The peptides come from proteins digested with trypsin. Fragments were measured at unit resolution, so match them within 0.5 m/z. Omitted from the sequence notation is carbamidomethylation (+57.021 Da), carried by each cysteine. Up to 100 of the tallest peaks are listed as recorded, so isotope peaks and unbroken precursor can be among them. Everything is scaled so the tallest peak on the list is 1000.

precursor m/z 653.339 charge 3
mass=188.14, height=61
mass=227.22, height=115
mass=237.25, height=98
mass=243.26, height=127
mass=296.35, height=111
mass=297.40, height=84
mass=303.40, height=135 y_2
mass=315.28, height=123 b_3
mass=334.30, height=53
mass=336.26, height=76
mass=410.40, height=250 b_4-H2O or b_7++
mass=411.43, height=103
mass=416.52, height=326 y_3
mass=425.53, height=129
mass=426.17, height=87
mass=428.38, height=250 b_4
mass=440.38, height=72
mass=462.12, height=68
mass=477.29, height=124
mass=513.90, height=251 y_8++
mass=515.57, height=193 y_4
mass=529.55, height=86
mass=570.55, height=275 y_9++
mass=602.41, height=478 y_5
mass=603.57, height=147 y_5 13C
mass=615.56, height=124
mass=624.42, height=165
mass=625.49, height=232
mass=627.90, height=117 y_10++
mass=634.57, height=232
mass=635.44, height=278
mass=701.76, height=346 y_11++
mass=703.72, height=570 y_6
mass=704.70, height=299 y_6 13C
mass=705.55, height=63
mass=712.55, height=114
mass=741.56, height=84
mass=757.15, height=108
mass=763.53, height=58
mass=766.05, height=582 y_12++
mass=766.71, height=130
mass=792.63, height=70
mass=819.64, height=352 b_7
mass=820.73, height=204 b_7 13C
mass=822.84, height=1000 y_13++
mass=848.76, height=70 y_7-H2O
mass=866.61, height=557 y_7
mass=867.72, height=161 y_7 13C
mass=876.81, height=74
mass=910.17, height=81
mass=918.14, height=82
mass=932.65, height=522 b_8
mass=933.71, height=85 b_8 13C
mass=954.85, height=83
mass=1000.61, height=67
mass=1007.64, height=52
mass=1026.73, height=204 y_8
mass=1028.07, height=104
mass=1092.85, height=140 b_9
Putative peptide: DAKIEFDICYTSVLKR
Confidence: confident
Molecular formula: C87H140N22O27S | Calculated monoisotopic mass: 1956.9979 Da | Bond coverage: 12 of 15 | Residues the ladder does not order: D1-K3, K15-R16